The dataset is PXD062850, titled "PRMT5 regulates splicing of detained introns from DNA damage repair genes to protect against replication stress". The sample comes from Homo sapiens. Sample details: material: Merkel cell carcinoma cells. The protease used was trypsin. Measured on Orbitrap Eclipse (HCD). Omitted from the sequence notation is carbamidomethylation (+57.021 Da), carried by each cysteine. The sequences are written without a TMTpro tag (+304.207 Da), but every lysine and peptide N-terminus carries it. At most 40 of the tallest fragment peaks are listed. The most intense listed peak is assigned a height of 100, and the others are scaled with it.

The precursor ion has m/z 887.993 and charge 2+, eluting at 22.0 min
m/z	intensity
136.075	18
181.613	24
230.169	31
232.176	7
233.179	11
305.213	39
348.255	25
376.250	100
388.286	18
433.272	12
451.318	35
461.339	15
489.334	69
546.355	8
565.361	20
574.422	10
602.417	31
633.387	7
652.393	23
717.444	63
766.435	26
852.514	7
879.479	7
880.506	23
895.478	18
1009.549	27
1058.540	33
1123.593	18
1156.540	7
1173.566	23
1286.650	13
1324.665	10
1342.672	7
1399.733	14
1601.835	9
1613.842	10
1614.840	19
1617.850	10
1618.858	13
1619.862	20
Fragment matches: y1 +K at 451.318, y2 +N at 565.361, y3 +S at 652.393, y4 +N at 766.435, y5 +E at 895.478, y6 +Y at 1058.540, y7 +D at 1173.566, y8 +I at 1286.650, y9 +L at 1399.733, b1 +A at 376.250, b2 +L at 489.334, b3 +I at 602.417, b4 +D at 717.444, b5 +Y at 880.506, b6 +E at 1009.549, b7 +N at 1123.593, b9 +SN at 1324.665, y7-NH3 at 1156.540, a1 at 348.255, a2 at 461.339, a3 at 574.422, a5 at 852.514, parent-NH3^2 at 879.479, imm. Y at 136.075, intact tag at 305.213
Interpretation: ALIDYENSNK
Probability: 99%
Mods: only the fixed ones
Chemical formula: C66[13C]14H129N15[15N]4O25
Calculated mass: 1773.9758 Da
Backbone bonds with an ion: 9 of 9
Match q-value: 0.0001
From protein: Sorting nexin-5 (SNX5, Q9Y5X3)
Location: 315-324
Taxon: Homo sapiens
Residues whose order the peaks leave open: none